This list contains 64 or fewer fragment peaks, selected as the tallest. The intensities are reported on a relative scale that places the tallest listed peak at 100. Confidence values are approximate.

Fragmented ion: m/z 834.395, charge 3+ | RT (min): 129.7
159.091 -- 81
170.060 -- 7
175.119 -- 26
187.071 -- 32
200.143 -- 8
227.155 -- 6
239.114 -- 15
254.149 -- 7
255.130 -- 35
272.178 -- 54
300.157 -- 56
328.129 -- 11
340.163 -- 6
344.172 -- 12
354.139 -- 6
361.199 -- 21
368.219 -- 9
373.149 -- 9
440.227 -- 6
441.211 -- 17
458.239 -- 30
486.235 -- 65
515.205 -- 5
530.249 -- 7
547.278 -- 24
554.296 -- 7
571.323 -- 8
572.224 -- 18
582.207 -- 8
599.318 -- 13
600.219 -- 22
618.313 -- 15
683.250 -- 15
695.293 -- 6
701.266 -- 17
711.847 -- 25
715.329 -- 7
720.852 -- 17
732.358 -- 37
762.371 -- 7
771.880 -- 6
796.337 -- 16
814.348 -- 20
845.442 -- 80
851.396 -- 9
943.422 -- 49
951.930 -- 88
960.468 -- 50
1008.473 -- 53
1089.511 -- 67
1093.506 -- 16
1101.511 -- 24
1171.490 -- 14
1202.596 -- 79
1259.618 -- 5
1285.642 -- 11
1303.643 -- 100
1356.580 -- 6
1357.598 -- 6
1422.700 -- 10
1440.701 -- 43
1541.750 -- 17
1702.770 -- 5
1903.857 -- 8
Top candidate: N[Deamidated]AIWIGGSC[Carbamidomethyl]THTLEDINAWWR - 95%
PTMs: deamidation on N1 and carbamidomethylation on C9; Share of listed intensity explained: 76%; Bond coverage: 17 of 20; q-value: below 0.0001; Measured neutral mass: 2500.163 Da
Identified fragments:
immonium W	159.091
y1	175.119
b2	187.071
internal TH	239.114
b3	300.157
internal THT	340.163
y2-NH3	344.172
y2	361.199
a4	458.239
b4	486.235
y3-NH3	530.249
y3	547.278
a5	571.323
b5	599.318
y4	618.313
y11-H2O++	711.847
y5-NH3	715.329
y11++	720.852
y5	732.358
y12-H2O++	762.371
y6	845.442
y13++	851.396
y16-NH3++	943.422
y16++	951.930
y7	960.468
y17++	1008.473
y8	1089.511
y18++	1101.511
y9	1202.596
y10-H2O	1285.642
y10	1303.643
y11-H2O	1422.700
y11	1440.701
y12	1541.750

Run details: Origin (species): Salmo salar. Sample conditions: material: blood plasma. Digestion of the proteins employed trypsin. Measured on Q Exactive.